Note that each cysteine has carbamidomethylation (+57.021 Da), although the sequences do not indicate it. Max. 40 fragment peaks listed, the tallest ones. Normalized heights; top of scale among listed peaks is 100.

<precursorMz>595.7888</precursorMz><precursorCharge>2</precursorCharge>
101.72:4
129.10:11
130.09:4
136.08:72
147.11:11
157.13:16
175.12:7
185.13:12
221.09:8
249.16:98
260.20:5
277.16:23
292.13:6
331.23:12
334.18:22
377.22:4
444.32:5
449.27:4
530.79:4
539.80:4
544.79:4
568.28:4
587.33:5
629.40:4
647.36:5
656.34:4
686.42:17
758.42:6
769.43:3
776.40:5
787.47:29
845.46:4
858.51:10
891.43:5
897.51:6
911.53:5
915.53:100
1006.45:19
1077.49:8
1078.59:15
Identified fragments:
- 157.13: a2
- 175.12: y1
- 185.13: b2
- 647.36: y5
- 776.40: y6
- 891.43: y7
- 1006.45: y8
- 1077.49: y9
Proposed peptide: LADDEEMLVR
Posterior probability: 90%
Also possible: none
PTMs: none; Elemental formula: C49H83N13O19S; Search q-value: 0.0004; Protein match: Biotin carboxylase (accC, A0ABT6TEU1); Location: 171-180; Precursor neutral mass: 1189.563 Da; Stretches of unproven order: E6-V9

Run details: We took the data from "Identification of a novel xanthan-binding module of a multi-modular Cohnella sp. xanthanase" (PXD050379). The sample analysed here came from Cohnella sp. Recorded for this sample: strain: 56 VKM B-36720; genome: JAZDQE000000000; material: culture supernatant (secretome); extract: in-gel tryptic digest. The digest was prepared with trypsin. Fragmentation was carried out by HCD, with Q Exactive HF as the instrument.